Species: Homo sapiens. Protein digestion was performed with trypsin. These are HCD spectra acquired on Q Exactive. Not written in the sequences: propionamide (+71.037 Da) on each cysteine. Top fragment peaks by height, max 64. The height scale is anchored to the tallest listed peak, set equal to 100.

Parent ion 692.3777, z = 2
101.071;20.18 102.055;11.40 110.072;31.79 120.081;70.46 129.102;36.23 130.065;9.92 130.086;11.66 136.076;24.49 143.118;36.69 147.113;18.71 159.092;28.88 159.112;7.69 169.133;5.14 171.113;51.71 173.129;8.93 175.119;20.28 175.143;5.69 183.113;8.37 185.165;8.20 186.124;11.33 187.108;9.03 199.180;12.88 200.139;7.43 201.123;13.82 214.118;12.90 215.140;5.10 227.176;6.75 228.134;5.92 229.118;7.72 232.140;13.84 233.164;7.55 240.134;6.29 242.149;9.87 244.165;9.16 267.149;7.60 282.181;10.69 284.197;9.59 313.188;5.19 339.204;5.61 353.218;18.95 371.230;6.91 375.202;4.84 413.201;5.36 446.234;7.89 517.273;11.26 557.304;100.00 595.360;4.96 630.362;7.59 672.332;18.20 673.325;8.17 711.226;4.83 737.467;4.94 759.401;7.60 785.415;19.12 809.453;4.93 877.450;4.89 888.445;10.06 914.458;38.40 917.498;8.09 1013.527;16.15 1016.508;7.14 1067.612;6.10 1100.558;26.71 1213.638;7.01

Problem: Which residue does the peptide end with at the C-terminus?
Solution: R, arginine.

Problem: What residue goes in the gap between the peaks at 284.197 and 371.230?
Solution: Subtraction gives 87.033, which matches the residue mass of serine (S) (87.032).

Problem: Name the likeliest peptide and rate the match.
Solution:
* AVLSVELDPVEGR (prob. 0.99)

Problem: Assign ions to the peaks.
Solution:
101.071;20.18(unassigned) 102.055;11.40(imm. E) 110.072;31.79(unassigned) 120.081;70.46(unassigned) 129.102;36.23(unassigned) 130.065;9.92(unassigned) 130.086;11.66(unassigned) 136.076;24.49(unassigned) 143.118;36.69(a2+) 147.113;18.71(unassigned) 159.092;28.88(unassigned) 159.112;7.69(internal-SV-CO) 169.133;5.14(unassigned) 171.113;51.71(b2+) 173.129;8.93(internal-LS-CO) 175.119;20.28(y1+) 175.143;5.69(unassigned) 183.113;8.37(internal-LS-H2O) 185.165;8.20(unassigned) 186.124;11.33(unassigned) 187.108;9.03(internal-SV) 199.180;12.88(unassigned) 200.139;7.43(unassigned) 201.123;13.82(internal-LS) 214.118;12.90(unassigned) 215.140;5.10(unassigned) 227.176;6.75(unassigned) 228.134;5.92(unassigned) 229.118;7.72(internal-VE) 232.140;13.84(y2+) 233.164;7.55(unassigned) 240.134;6.29(unassigned) 242.149;9.87(unassigned) 244.165;9.16(unassigned) 267.149;7.60(unassigned) 282.181;10.69(unassigned) 284.197;9.59(b3+) 313.188;5.19(unassigned) 339.204;5.61(unassigned) 353.218;18.95(b4-H2O+) 371.230;6.91(b4+) 375.202;4.84(unassigned) 413.201;5.36(unassigned) 446.234;7.89(unassigned) 517.273;11.26(unassigned) 557.304;100.00(y5+) 595.360;4.96(unassigned) 630.362;7.59(unassigned) 672.332;18.20(y6+) 673.325;8.17(unassigned) 711.226;4.83(unassigned) 737.467;4.94(unassigned) 759.401;7.60(unassigned) 785.415;19.12(y7+) 809.453;4.93(unassigned) 877.450;4.89(unassigned) 888.445;10.06(unassigned) 914.458;38.40(y8+) 917.498;8.09(unassigned) 1013.527;16.15(y9+) 1016.508;7.14(unassigned) 1067.612;6.10(unassigned) 1100.558;26.71(y10+) 1213.638;7.01(y11+)

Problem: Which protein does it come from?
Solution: E3 ubiquitin-protein ligase RNF123 (RNF123, Q5XPI4), residues 284 to 296.